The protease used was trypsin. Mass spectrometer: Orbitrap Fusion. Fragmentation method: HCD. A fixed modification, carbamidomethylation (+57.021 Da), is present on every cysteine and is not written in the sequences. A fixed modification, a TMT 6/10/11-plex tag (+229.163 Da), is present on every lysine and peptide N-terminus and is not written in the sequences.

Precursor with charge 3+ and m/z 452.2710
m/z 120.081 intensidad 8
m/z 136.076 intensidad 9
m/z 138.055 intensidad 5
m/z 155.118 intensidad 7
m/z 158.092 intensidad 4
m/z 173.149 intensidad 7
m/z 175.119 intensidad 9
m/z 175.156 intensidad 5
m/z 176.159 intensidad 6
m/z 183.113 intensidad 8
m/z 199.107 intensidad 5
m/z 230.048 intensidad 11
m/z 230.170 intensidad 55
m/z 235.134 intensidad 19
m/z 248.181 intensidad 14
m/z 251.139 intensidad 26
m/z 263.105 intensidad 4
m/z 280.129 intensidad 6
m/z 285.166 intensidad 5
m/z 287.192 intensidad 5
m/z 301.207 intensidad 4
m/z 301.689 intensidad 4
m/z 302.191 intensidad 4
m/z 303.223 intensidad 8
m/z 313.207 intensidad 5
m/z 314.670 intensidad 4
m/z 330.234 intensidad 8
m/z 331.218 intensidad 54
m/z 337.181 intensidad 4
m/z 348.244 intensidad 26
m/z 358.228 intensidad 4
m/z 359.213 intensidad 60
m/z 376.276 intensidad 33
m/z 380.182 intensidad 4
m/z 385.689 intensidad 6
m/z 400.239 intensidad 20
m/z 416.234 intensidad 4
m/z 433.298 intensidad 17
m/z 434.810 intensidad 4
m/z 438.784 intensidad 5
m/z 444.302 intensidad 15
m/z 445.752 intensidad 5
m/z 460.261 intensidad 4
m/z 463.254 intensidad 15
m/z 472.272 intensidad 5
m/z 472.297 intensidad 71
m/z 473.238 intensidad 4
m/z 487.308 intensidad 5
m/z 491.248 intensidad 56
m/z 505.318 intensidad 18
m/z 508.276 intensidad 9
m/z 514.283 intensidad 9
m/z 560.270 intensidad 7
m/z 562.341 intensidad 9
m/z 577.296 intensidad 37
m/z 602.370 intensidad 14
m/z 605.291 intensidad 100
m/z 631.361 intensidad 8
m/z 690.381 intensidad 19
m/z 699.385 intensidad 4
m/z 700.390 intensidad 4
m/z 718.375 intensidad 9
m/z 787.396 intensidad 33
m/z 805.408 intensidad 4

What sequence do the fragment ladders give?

Precursor m/z 452.2710, charge 3+, neutral mass 1353.791 Da.

y ions in order from the C-terminus, measured from water plus a proton (19.018):
y1 376.276: +357.258 = K(+229.16)
y2 505.318: +129.042 = E
y3 602.370: +97.052 = P
Step from the final y ion to the whole peptide (MH+): 752.43 = an unread stretch

Take a proton (1.007) as the start and read the b series from the N-terminus:
b1 359.213: +358.206 = E with the terminal +229.16
b2 472.297: +113.084 = L/I

The complement of y 602.370 lies 281.14 from b 472.297: an unread stretch

Together the steps give EL<281.14>PEK, with each open stretch written as its mass. I and L are not distinguished.

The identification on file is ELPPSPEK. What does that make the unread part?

- PPS: calculated 281.138, observed 281.14
Whole peptide: calculated 1353.791 Da, measured 1353.791.

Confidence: high
Fragment matches:
intact tag	230.17
y3 2+	301.69
a1	331.22
b1	359.21
y1	376.28
a2	444.30
b2	472.30
y2-H2O	487.31
y2	505.32
y3	602.37